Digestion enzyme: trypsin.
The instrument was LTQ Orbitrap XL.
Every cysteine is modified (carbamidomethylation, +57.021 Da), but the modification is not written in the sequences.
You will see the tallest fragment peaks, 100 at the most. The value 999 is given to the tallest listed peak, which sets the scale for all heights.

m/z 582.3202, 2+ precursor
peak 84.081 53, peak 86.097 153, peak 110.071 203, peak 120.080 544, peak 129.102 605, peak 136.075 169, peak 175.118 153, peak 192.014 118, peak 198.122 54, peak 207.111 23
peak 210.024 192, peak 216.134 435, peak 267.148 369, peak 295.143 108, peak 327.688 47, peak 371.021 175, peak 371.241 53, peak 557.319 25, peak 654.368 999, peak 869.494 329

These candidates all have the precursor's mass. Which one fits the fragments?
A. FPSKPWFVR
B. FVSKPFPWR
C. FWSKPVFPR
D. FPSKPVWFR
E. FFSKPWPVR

Chosen: E (FFSKPWPVR).

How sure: 0.99
Annotated peaks: 654.37 (y5+), 120.08 (immonium F), 216.13 (internal SK), 267.15 (a2+), 869.49 (y7+), 175.12 (y1+), 295.14 (b2+), 198.12 (internal SK-H2O), 371.24 (y3+), 84.08 (immonium K-NH3), 327.69 (y5++), 557.32 (y4+)